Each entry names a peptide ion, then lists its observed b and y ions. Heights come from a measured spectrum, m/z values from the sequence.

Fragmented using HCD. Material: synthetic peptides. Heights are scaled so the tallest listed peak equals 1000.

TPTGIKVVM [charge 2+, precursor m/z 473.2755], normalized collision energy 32
150.058 | 1000 (y1)
199.108 | 710 (b2)
249.127 | 420 (y2)
300.155 | 90 (b3)
349.216 | 120 (b7++)
357.177 | 130 (b4)
374.225 | 10 (y7++)
398.750 | 70 (b8++)
422.752 | 850 (y8++)
470.261 | 210 (b5)
476.290 | 210 (y4)
589.374 | 50 (y5)
646.396 | 310 (y6)
697.424 | 400 (b7)
747.443 | 460 (y7)
796.493 | 130 (b8)
844.496 | 60 (y8)

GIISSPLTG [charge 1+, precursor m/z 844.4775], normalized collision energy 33
171.113 | 130 (b2)
177.087 | 110 (y2)
284.197 | 190 (b3)
290.171 | 60 (y3)
371.229 | 70 (b4)
387.224 | 1000 (y4)
458.261 | 60 (b5)
474.256 | 150 (y5)
555.314 | 40 (b6)
668.398 | 30 (b7)

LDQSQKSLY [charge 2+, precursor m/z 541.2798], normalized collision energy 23
182.081 | 1000 (y1)
229.118 | 260 (b2)
295.165 | 140 (y2)
357.177 | 140 (b3)
382.197 | 30 (y3)
394.201 | 120 (b7++)
427.224 | 260 (y7++)
444.209 | 60 (b4)
450.743 | 90 (b8++)
484.738 | 50 (y8++)
510.292 | 150 (y4)
572.267 | 100 (b5)
638.351 | 120 (y5)
700.362 | 60 (b6)
725.383 | 390 (y6)
787.394 | 390 (b7)
853.441 | 240 (y7)
900.479 | 840 (b8)
968.468 | 270 (y8)

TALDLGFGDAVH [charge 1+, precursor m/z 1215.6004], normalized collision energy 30
156.077 | 1000 (y1)
173.092 | 170 (b2)
255.145 | 340 (y2)
326.182 | 450 (y3)
401.203 | 480 (b4)
441.209 | 310 (y4)
498.231 | 750 (y5)
514.287 | 230 (b5)
571.309 | 210 (b6)
645.299 | 200 (y6)
702.321 | 590 (y7)
815.405 | 710 (y8)
890.425 | 370 (b9)
930.432 | 290 (y9)
961.463 | 330 (b10)
1043.516 | 170 (y10)

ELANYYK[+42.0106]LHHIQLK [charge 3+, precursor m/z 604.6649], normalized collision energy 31
147.113 | 180 (y1)
243.134 | 250 (b2)
260.197 | 230 (y2)
314.171 | 20 (b3)
319.703 | 30 (y5++)
388.255 | 170 (y3)
444.774 | 90 (y7++)
462.727 | 90 (b7++)
501.340 | 200 (y4)
529.827 | 510 (y8++)
611.359 | 1000 (y9++)
638.398 | 350 (y5)
692.890 | 880 (y10++)
712.870 | 20 (b11++)
749.912 | 650 (y11++)
775.457 | 470 (y6)
785.430 | 980 (y12++)
833.441 | 20 (b13++)
841.972 | 60 (y13++)
888.541 | 310 (y7)
1058.647 | 210 (y8)
1221.710 | 130 (y9)

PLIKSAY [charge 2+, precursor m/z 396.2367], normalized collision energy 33
182.081 | 870 (y1)
211.144 | 780 (b2)
253.118 | 140 (y2)
270.181 | 40 (b5++)
305.700 | 80 (b6++)
324.228 | 140 (b3)
340.150 | 100 (y3)
452.323 | 40 (b4)
468.245 | 1000 (y4)
539.355 | 100 (b5)
581.329 | 630 (y5)
610.392 | 30 (b6)
694.413 | 330 (y6)